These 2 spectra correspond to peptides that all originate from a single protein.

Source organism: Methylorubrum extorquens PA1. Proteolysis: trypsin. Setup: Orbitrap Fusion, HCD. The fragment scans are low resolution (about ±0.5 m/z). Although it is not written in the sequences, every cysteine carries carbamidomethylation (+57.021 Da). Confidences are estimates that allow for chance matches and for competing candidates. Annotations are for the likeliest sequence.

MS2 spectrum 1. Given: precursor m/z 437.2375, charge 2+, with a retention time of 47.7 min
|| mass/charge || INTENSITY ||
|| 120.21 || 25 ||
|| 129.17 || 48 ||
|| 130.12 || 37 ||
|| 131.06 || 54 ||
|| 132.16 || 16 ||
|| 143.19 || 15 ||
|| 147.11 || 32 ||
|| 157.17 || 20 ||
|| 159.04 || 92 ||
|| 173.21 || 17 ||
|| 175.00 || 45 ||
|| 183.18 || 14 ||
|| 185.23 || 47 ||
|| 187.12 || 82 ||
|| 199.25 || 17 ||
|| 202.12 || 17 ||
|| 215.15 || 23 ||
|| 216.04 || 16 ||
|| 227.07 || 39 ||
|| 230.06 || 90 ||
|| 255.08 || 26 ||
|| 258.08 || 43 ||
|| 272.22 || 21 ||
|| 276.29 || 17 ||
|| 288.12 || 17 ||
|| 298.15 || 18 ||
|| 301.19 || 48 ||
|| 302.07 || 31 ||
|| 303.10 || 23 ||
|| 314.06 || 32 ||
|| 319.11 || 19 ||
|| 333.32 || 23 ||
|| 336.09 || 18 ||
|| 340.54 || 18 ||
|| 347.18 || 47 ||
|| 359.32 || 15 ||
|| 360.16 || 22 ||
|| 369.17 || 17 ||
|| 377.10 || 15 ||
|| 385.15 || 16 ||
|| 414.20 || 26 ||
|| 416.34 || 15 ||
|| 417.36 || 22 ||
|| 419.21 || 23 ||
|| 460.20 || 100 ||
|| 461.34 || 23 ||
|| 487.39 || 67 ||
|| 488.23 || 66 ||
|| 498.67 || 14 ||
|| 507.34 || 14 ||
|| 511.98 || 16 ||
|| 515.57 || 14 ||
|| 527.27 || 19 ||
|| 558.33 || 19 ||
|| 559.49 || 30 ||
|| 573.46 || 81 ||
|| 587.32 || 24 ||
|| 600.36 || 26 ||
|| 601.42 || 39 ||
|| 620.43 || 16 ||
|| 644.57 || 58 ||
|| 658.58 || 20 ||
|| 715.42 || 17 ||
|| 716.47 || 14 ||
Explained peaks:
- y1 +K, 147.11
- y2 +E, 276.29
- y3 +A, 347.18
- y4 +I, 460.20
- y5 +I, 573.46
- y6 +A, 644.57
- y7 +A, 715.42
- b1 +[Carbamyl]-D, 159.04
- b2 +A, 230.06
- b3 +A, 301.19
- b4 +I, 414.20
- b5 +I, 527.27
- y1-18, 129.17
- a1, 131.06
- a2, 202.12
- y4 iso1, 461.34
Proposed peptides:
1. [Carbamyl]-DAAIIAEK [85%]

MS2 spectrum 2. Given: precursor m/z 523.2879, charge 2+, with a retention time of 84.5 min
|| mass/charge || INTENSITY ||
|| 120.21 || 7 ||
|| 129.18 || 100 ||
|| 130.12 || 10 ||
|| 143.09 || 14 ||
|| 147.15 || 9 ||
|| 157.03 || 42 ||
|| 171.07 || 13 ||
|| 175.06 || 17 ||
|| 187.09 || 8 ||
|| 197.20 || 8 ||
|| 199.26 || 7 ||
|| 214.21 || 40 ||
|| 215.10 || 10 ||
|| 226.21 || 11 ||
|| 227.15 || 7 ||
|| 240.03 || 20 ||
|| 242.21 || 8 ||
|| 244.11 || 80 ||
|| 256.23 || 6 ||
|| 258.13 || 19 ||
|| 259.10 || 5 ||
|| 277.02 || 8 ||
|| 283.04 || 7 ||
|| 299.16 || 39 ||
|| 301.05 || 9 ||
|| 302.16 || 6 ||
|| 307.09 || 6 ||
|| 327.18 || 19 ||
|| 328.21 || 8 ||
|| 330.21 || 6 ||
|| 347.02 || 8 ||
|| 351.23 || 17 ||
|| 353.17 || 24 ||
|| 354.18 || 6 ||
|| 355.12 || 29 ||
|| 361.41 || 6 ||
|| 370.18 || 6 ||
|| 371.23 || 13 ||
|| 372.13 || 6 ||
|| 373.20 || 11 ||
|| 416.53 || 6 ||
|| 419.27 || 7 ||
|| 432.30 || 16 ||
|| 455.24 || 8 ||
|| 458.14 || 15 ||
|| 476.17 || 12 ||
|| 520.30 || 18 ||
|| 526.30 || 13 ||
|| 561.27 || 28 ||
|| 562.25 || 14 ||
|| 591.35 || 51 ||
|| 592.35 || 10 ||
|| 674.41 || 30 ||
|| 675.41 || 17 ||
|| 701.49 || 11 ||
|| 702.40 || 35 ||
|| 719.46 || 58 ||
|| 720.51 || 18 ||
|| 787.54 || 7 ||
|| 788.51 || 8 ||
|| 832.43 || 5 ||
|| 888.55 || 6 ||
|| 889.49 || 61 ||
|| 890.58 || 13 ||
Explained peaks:
- y1 +K, 147.15
- y2 +P, 244.11
- y3 +E, 373.20
- y4 +F, 520.30
- y5 +A, 591.35
- y6 +Q, 719.46
- y7 +I, 832.43
- y8 +G, 889.49
- b1 +[Carbamyl]-L, 157.03
- b2 +G, 214.21
- b3 +I, 327.18
- b4 +Q, 455.24
- b5 +A, 526.30
- y2-18, 226.21
- y3-18, 355.12
- a1, 129.18
- a3, 299.16
- imm. F, 120.21
- y5 iso1, 592.35
- y6 iso1, 720.51
- y8 iso1, 890.58
Proposed peptides:
1. [Carbamyl]-LGIQAFEPK [90%]

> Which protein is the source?
DNA-directed RNA polymerase subunit beta' (rpoC, A9W8N9).

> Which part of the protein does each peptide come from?
LGIQAFEPK (434-442), DAAIIAEK (1154-1161).

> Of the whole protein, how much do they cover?
17 out of 1405 residues (1%).